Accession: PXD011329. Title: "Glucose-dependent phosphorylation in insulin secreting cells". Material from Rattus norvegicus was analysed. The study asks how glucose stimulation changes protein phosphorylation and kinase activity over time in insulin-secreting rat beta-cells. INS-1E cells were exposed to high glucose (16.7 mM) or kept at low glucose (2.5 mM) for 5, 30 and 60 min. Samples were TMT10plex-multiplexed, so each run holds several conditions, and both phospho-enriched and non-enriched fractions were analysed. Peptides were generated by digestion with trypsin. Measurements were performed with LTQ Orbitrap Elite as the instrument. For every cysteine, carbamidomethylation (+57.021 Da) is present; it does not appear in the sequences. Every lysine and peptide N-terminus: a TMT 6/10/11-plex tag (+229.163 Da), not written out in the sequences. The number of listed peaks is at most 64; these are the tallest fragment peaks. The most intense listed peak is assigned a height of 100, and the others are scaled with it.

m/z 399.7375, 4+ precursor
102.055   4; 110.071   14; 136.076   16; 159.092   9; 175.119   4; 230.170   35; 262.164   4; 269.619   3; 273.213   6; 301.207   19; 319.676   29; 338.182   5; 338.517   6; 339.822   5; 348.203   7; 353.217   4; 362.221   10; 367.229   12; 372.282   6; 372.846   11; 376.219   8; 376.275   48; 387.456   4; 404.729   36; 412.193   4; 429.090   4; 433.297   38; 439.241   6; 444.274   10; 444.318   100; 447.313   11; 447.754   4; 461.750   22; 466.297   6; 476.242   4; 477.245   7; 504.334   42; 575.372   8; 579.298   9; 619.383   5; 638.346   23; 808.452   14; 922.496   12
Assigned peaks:
y_1 +K	376.275
y_2 +G	433.297
y_3 +A	504.334
y_4 +A	575.372
b_1 +H	367.229
b_2 +V	466.297
b_3^2 +G	262.164
b_4 +D	638.346
b_4^2	319.676
b_5^2 +L	376.219
b_6 +G	808.452
b_6^2	404.729
b_7 +N	922.496
b_7^2	461.750
immonium H	110.071
tag ion	230.170
ID: HVGDLGNVAAGK (0.99)
Modifications: only the fixed ones
Elemental formula: C64[13C]8H120N18[15N]2O20
Theoretical neutral mass: 1594.9197 Da
Precursor mass error: +0.8 ppm
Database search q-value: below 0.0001